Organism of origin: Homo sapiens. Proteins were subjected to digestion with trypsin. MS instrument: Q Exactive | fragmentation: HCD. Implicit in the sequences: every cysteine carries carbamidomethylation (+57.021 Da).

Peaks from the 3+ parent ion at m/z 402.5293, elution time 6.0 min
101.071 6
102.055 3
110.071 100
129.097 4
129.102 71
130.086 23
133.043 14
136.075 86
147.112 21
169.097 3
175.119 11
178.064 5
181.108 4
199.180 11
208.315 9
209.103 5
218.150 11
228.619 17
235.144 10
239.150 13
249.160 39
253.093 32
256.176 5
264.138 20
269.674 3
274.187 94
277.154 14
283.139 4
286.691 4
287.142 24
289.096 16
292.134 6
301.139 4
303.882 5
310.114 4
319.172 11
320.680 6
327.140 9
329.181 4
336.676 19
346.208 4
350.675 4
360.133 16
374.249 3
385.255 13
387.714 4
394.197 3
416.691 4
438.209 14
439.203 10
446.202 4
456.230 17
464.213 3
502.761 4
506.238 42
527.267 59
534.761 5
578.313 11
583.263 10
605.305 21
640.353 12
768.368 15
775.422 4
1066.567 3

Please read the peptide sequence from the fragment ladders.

With m/z 402.5293 and charge 3+, the precursor has a neutral mass of 1204.566 Da.

y series, read from the C-terminus, beginning at water plus a proton (19.018):
y1 147.112: +128.094 = K
y2 218.150: +71.038 = A
y3 346.208: +128.058 = Q
y4 506.238: +160.030 = C(+57.02)
y5 605.305: +99.067 = V
y6 768.368: +163.063 = Y
From the last y ion up to MH+: 437.21 = a gap, left open

The b series is read from the N-terminus and starts from a proton (1.007):
b2 253.093: +252.086 = possibly D + H (order not shown)
b3 310.114: +57.021 = G
b4 438.209: +128.095 = K

Putting the steps together: <gap 252.086>GKYVCQAK. This is not a full sequence.

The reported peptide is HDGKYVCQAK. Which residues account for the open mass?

252.086 Da is HD, whose residues add up to 252.086.
The peptide's calculated mass is 1204.566 Da.

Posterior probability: 99%
Peak identities:
m/z 101.071: imm. Q
m/z 110.071: imm. H
m/z 129.102: y1-H2O
m/z 130.086: y1-NH3
m/z 133.043: imm. C(cam)
m/z 136.075: imm. Y
m/z 147.112: y1
m/z 218.150: y2
m/z 253.093: b2
m/z 292.134: b5-H2O^2+
m/z 301.139: b5^2+
m/z 310.114: b3
m/z 329.181: y3-NH3
m/z 346.208: y3
m/z 350.675: b6^2+
m/z 360.133: int(CQA)
m/z 438.209: b4
m/z 464.213: int(DGKY)
m/z 506.238: y4
m/z 534.761: y9^2+
m/z 583.263: b5-H2O
m/z 605.305: y5
m/z 768.368: y6